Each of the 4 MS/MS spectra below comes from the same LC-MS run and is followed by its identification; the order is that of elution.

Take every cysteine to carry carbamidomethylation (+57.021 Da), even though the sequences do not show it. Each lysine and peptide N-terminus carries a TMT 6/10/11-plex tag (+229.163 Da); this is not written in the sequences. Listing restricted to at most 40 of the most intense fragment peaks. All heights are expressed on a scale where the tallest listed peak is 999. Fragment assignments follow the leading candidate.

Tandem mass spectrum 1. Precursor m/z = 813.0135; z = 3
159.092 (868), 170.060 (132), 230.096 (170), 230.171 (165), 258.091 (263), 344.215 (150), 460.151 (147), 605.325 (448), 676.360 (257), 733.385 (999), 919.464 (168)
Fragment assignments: 159.092 is imm W | 230.096 is PC-CO internal | 230.171 is cleaved tag | 258.091 is PC internal | 344.215 is b1 | 460.151 is PCSD internal | 605.325 is b3 | 676.360 is b4 | 733.385 is b5 | 919.464 is b6
Sequence: NFNAGWCTVGASSNPCSDTY
Conf.: high
Mods: only the fixed ones
Calculated monoisotopic mass: 2436.0313 Da
Mass error: -5.2 ppm
Precursor neutral mass: 2436.019 Da

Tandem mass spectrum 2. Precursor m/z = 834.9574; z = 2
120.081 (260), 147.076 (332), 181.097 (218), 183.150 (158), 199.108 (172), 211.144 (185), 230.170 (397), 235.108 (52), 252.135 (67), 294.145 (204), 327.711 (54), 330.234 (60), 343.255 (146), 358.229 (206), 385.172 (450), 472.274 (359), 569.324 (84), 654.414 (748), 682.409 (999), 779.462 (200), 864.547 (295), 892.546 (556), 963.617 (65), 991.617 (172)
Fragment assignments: 120.081 is imm F | 147.076 is y1 | 181.097 is PT-H2O internal | 183.150 is PI-CO internal | 199.108 is PT internal | 211.144 is PI internal | 230.170 is cleaved tag | 294.145 is y2 | 330.234 is a1 | 358.229 is b1 | 385.172 is PTAD internal | 472.274 is b3 | 569.324 is b4 | 654.414 is a5 | 682.409 is b5 | 779.462 is b6 | 864.547 is a7 | 892.546 is b7 | 963.617 is a8 | 991.617 is b8
Sequence: QGGPIPIVPTADFQ
Conf.: very high
Mods: only the fixed ones
Calculated monoisotopic mass: 1667.9086 Da
Mass error: -5.0 ppm
Precursor neutral mass: 1667.900 Da

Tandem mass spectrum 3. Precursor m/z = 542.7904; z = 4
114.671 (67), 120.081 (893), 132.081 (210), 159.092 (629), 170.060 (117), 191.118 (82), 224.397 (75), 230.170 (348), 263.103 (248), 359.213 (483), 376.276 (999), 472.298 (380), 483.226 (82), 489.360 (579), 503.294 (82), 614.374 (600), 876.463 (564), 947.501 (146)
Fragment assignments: 120.081 is imm F | 159.092 is imm W | 230.170 is cleaved tag | 263.103 is FD internal | 359.213 is b1 | 376.276 is y1 | 472.298 is b2 | 489.360 is y2 | 614.374 is b4 | 876.463 is b6 | 947.501 is b7
Sequence: EIAAFDAVNDESWLK as its M+2 isotope
Conf.: high
Mods: only the fixed ones
Calculated monoisotopic mass: 2165.1410 Da
Precursor neutral mass: 2167.132 Da (M+2 peak)

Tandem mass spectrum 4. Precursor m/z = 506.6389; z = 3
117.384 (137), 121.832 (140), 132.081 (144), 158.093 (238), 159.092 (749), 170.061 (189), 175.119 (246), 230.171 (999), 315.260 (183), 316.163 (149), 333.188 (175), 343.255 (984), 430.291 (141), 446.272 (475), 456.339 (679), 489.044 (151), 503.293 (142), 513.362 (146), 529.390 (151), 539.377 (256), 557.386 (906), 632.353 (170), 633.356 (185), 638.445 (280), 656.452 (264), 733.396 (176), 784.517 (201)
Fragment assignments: 158.093 is y1-NH3 | 159.092 is imm W | 175.119 is y1 | 230.171 is cleaved tag | 315.260 is a1 | 316.163 is y3-NH3 | 333.188 is y3 | 343.255 is b1 | 446.272 is y4 | 456.339 is b2 | 529.390 is a3 | 539.377 is b3-H2O | 557.386 is b3 | 632.353 is y5 | 633.356 is y5 isotope | 638.445 is b4-H2O | 656.452 is b4 | 733.396 is y6 | 784.517 is b5
Sequence: LITVQTWLTGR as its M+1 isotope
Conf.: very high
Mods: only the fixed ones
Calculated monoisotopic mass: 1515.8976 Da
Precursor neutral mass: 1516.895 Da (M+1 peak)

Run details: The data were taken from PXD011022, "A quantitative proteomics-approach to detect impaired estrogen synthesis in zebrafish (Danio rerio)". Organism of origin: Danio rerio. Zebrafish were exposed for 21 days to the aromatase inhibitor fadrozole at 0, 0.1, 1 and 10 µg/L in a fish short-term reproduction assay to link aromatase inhibition with reproductive effects. Liver and gonad proteomes of each sex were quantified by TMT-6plex, with the dose groups and replicates pooled into one multiplexed run per tissue. The sample: material: liver; time: 21 days exposure. The digestion used trypsin. Data acquired on Q Exactive.